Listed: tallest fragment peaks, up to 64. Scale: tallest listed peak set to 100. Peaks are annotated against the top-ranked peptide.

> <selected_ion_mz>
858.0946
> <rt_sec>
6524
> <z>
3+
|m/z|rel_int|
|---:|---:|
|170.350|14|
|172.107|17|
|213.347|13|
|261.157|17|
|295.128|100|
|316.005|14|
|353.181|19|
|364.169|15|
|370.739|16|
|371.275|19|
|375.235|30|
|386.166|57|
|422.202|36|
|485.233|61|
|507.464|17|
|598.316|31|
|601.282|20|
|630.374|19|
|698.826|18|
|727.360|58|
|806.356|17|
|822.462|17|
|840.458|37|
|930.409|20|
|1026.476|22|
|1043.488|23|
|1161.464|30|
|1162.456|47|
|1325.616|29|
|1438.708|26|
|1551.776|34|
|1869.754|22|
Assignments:
295.128 y2
485.233 b5
727.360 b7
386.166 b4
598.316 b6
1026.476 b19++
172.107 a2
Possible sequences:
1) (+57.02)-AAGEVLEPANLLAEEKDEDLLFE [40%]
Observed mass: 2571.262 Da

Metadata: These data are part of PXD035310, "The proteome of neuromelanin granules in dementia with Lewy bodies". Sample source (organism): Homo sapiens. Digestion of the proteins employed trypsin. Instrument: Orbitrap Fusion Lumos (fragmentation by HCD).